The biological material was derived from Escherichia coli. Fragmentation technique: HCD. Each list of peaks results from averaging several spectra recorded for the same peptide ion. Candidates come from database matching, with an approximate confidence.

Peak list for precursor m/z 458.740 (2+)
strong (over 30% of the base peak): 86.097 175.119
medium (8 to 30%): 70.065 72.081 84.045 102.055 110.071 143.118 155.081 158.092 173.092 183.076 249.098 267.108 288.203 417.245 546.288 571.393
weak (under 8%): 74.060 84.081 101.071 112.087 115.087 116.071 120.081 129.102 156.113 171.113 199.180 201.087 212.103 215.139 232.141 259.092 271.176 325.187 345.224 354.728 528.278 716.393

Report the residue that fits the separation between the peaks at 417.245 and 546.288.
The match is glutamate (E): gap 129.043, residue mass 129.043.

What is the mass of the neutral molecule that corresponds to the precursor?
Take the m/z, subtract 1.00728, multiply what remains by 2, and you get 915.465 Da.

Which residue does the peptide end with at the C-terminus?
Residue: arginine (R).

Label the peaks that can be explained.
175.119 y1
288.203 y2
417.245 y3
546.288 y4
716.393 y6
201.087 b2
158.092 y1-NH3
271.176 y2-NH3
528.278 y4-H2O
183.076 b2-H2O
102.055 a1
173.092 a2
143.118 int(GL-CO)
171.113 int(GL)
259.092 int(EE)
84.045 imm(E-H2O)
86.097 imm(L/I)
112.087 imm(R-NH3)

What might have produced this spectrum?
EAGLEEIR
How sure: secure, 99%

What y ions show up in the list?
y1, y2, y3, y4 and y6.

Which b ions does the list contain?
b2.

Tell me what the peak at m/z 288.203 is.
The annotation at m/z 288.203 is y2, which stands for the last 2 residues (IR), charge 1+.